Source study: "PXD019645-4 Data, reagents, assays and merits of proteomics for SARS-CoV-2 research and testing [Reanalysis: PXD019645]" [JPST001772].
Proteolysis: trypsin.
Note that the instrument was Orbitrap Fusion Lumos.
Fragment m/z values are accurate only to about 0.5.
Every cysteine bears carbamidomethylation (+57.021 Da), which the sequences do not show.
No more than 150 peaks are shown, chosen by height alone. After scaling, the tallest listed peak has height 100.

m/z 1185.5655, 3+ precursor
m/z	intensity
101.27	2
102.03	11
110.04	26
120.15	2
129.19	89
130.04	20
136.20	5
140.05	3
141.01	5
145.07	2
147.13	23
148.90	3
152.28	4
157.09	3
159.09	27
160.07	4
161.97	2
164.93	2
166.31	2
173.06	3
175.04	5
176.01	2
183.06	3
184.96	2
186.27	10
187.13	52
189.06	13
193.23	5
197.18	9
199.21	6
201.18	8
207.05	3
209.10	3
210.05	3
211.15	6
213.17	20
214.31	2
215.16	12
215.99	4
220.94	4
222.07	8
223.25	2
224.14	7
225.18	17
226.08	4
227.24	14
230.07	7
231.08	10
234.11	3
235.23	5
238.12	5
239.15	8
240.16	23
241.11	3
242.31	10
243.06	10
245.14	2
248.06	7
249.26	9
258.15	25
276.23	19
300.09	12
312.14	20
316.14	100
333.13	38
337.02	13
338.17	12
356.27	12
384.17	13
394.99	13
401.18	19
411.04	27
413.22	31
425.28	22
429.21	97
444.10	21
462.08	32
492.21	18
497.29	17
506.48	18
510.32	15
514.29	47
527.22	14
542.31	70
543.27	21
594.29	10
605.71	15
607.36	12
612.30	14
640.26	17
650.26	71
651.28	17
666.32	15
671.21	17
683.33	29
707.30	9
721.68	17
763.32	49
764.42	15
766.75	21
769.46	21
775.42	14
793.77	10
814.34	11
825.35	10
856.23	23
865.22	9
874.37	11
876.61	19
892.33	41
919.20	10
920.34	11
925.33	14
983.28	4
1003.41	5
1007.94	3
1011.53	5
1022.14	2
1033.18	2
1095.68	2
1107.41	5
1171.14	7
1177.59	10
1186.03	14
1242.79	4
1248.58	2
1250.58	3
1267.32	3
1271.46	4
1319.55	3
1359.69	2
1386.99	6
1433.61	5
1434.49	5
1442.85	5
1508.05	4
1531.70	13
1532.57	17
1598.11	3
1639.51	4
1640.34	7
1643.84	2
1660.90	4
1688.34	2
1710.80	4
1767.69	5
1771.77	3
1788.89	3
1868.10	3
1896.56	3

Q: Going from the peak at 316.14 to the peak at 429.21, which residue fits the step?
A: The interval measures 113.07 and matches leucine or isoleucine (L/I), residue mass 113.08.

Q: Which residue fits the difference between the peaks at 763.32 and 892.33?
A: The spacing comes out at 129.01. That corresponds to glutamate (E), residue mass 129.04.

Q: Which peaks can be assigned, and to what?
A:
147.13,y1 +K
276.23,y2 +E
333.13,y3 +G
462.08,y4 +E
650.26,y6 +GM
763.32,y7 +L
892.33,y8 +E
1107.41,y10 +SQ
1319.55,y12 +VL
1531.70,y14 +PD
1788.89,y16 +EK
187.13,b2 +GE
316.14,b3 +E
429.21,b4 +I
542.31,b5 +L
920.34,b8 +IQH
1640.34,b32^2
129.19,y1-18
258.15,y2-18
444.10,y4-18
874.37,y8-18
159.09,a2
401.18,a4
514.29,a5
1250.58,a12
110.04,imm H
543.27,b5 iso1
651.28,y6 iso1
764.42,y7 iso1

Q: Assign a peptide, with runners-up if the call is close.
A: {"GEEILIQHSAAETSGDAGEKPDVLSQELGMEGEK": "secure, 99%"}

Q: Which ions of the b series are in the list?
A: b2, b3, b4, b5, b8 and b32.

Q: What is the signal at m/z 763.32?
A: The peak at m/z 763.32 comes from y7, that is, the last 7 residues (LGMEGEK), charge 1+.

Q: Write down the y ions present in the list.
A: y1, y2, y3, y4, y6, y7, y8, y10, y12, y14 and y16.

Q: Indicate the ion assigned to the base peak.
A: At m/z 316.14: b3, corresponding to the first 3 residues (GEE), charge 1+.